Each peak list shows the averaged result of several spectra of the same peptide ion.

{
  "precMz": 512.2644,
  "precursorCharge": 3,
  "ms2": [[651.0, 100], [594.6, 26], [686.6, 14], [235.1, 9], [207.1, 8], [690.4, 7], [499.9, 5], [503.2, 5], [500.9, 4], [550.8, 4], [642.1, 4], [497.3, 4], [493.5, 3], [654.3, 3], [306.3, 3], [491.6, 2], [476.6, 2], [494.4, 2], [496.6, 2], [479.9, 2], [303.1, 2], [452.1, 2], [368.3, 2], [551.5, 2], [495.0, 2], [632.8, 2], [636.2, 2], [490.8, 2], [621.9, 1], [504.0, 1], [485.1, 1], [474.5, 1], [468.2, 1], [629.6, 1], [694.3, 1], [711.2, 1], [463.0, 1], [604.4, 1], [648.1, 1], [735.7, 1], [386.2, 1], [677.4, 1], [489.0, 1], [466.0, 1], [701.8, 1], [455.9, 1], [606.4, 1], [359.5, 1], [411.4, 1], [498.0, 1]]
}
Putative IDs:
* YALSSYDIEAFKK: 0.99
PTMs: none
Elemental formula: C72H107N15O22
Theoretical neutral mass: 1533.7715 Da
Protein: tRNA-specific adenosine deaminase subunit tad2 (tad2, O94642)
Annotated peaks: 207.1 a2; 235.1 b2; 493.5 y4; 550.8 y9++; 594.6 y10++; 651.0 y11++; 686.6 y12++

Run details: The material is from Schizosaccharomyces pombe. Which fragmentation method? CID. Fragment tolerance: 0.5 m/z.